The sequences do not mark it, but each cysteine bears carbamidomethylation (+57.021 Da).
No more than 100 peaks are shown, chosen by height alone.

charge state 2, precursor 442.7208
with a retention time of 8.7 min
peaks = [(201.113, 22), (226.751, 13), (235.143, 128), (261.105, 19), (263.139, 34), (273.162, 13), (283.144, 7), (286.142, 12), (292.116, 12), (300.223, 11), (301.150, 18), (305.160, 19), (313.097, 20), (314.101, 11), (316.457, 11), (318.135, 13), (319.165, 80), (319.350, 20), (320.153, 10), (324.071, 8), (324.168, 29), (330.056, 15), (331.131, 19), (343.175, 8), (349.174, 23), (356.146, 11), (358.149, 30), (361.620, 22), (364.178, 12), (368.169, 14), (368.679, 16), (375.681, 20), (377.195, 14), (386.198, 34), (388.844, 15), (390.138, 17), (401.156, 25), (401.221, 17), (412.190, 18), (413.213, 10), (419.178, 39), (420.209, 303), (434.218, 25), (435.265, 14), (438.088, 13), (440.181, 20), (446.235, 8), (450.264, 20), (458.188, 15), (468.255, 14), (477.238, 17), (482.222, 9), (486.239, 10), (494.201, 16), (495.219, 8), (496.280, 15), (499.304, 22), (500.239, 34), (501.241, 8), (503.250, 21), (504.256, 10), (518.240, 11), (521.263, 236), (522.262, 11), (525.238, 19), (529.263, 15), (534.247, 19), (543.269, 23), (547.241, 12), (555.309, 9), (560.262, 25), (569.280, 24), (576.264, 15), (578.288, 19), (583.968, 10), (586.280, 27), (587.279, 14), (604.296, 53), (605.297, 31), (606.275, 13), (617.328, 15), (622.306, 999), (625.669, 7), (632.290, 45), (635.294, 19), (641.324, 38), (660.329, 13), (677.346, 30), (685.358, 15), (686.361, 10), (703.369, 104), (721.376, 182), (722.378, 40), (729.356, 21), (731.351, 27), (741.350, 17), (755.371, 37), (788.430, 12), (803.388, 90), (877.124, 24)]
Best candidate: YVTTTDGK - near certain
PTMs: none | Monoisotopic mass: 883.4287 Da | Mass error: -1.9 ppm | Explained intensity: 61% | Cleavages seen: 5 of 7 | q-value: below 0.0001 | Neutral mass: 883.427 Da | Stretches of unproven order: D6-K8
Matched peaks: 235.143 a2, 263.139 b2, 301.150 y3-H2O, 319.165 y3, 419.178 int TTTD, 420.209 y4, 434.218 precursor-NH3²⁺, 503.250 y5-H2O, 504.256 y5-H2O+i, 521.263 y5, 522.262 y5+i, 604.296 y6-H2O, 605.297 y6-H2O+i, 622.306 y6, 703.369 y7-H2O, 721.376 y7, 722.378 y7+i

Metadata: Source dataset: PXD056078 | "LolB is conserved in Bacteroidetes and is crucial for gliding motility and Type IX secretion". organism=Flavobacterium johnsoniae. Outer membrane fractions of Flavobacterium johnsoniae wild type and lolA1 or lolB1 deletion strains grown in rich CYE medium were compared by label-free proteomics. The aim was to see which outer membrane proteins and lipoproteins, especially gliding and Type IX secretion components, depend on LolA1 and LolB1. Digestion protease: trypsin. The instrument in this experiment was timsTOF Pro.